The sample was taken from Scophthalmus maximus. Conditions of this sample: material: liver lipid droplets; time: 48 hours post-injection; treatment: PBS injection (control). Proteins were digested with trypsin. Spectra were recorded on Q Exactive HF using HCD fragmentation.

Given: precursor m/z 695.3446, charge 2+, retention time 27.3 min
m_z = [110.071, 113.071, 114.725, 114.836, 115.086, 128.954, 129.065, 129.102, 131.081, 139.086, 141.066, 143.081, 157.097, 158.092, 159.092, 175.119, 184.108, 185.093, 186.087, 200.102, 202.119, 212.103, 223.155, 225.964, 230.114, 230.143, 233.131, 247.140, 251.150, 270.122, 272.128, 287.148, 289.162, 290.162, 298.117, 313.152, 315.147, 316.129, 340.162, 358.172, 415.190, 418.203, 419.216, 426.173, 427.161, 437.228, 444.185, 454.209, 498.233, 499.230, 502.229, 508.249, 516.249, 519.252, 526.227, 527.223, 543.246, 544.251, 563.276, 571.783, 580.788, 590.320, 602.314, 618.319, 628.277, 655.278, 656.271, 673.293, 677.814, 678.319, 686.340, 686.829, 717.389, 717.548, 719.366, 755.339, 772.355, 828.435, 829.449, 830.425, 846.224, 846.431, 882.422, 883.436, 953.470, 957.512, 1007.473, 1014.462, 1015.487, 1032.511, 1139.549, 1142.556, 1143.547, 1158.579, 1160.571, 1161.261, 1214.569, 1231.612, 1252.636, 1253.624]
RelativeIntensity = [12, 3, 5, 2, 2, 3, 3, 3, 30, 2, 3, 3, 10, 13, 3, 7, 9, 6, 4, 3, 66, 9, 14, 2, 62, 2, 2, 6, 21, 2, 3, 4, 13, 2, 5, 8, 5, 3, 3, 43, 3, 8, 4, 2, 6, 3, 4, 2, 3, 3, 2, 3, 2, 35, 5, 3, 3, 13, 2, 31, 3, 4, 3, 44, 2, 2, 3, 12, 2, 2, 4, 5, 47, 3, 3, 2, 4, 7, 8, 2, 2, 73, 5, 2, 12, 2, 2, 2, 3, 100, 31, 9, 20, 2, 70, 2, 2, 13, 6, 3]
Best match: (cam)-TAQWEVVTENR [75%]
Observed mass: 1388.675 Da
Peaks accounted for:
* 175.119 = y1
* 289.162 = y2
* 418.203 = y3
* 519.252 = y4
* 618.319 = y5
* 717.389 = y6
* 846.431 = y7
* 1032.511 = y8
* 1160.571 = y9
* 580.788 = y9^2
* 1231.612 = y10
* 230.114 = b2
* 358.172 = b3
* 544.251 = b4
* 673.293 = b5
* 772.355 = b6
* 158.092 = y1-NH3
* 502.229 = y4-NH3
* 1015.487 = y8-NH3
* 508.249 = y8-NH3^2
* 1142.556 = y9-H2O
* 1143.547 = y9-NH3
* 571.783 = y9-H2O^2
* 1214.569 = y10-NH3
* 212.103 = b2-H2O
* 340.162 = b3-H2O
* 527.223 = b4-NH3
* 655.278 = b5-H2O
* 656.271 = b5-NH3
* 755.339 = b6-NH3
* 131.081 = a1
* 202.119 = a2
* 686.340 = p-H2O^2
* 686.829 = p-NH3^2
* 200.102 = internal AQ
* 287.148 = internal QW-CO
* 298.117 = internal WE-H2O
* 315.147 = internal QW
* 316.129 = internal WE
* 444.185 = internal QWE
* 159.092 = immonium W